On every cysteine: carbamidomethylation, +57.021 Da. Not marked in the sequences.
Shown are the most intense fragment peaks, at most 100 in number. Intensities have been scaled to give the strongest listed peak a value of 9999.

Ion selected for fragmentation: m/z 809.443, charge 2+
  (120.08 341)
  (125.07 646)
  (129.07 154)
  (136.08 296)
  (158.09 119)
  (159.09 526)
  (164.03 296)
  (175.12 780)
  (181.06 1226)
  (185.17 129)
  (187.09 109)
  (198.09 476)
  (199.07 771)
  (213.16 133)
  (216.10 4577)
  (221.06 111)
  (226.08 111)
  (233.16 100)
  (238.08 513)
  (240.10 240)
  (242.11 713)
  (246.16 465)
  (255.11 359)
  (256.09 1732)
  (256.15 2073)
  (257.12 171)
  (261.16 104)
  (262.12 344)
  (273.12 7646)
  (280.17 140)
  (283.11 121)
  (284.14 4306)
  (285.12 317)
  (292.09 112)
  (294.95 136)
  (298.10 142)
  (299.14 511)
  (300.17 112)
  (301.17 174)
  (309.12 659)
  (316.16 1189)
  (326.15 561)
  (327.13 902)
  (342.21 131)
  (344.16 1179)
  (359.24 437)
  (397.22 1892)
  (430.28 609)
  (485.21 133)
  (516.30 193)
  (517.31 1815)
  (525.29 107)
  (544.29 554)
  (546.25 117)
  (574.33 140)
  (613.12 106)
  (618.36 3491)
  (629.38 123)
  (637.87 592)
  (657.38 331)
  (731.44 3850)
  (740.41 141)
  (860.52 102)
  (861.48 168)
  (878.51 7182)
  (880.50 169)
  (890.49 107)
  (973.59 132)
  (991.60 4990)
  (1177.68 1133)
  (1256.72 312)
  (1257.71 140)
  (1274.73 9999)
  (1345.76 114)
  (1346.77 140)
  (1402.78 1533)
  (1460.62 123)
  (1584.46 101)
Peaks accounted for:
  120.08 F immonium
  129.07 int GA
  158.09 y1-NH3
  159.09 W immonium
  175.12 y1
  198.09 b2-H2O
  199.07 b2-NH3
  216.10 b2
  233.16 int LF-CO
  246.16 y2
  255.11 b3-H2O
  256.09 b3-NH3
  256.15 int PW-CO
  257.12 int QGA
  261.16 int LF
  273.12 b3
  284.14 int PW
  300.17 int WL
  316.16 a4
  326.15 b4-H2O
  327.13 b4-NH3
  342.21 y3-NH3
  344.16 b4
  359.24 y3
  397.22 int PWL
  430.28 y4
  517.31 y5
  544.29 int PWLF
  618.36 y6
  637.87 y11 2+
  657.38 int PWLFL
  731.44 y7
  861.48 y8-NH3
  878.51 y8
  973.59 y9-H2O
  991.60 y9
  1177.68 y10
  1256.72 y11-H2O
  1257.71 y11-NH3
  1274.73 y11
  1345.76 y12
  1346.77 y12 M+1
  1402.78 y13
Peptide candidates:
* SQGAPWLFLTSALAR: confident
Modified residues: none
Calculated mass: 1616.8675 Da
Share of listed intensity explained: 89%
Backbone bonds with an ion: 13 of 14
Source protein: Transmembrane protein 184A (TMEM184A, Q6ZMB5)
Position in protein: 42-56
Precursor neutral mass: 1616.871 Da
Order taken from the database: S1-Q2

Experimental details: Sample from Homo sapiens. Spectra were acquired by HCD fragmentation.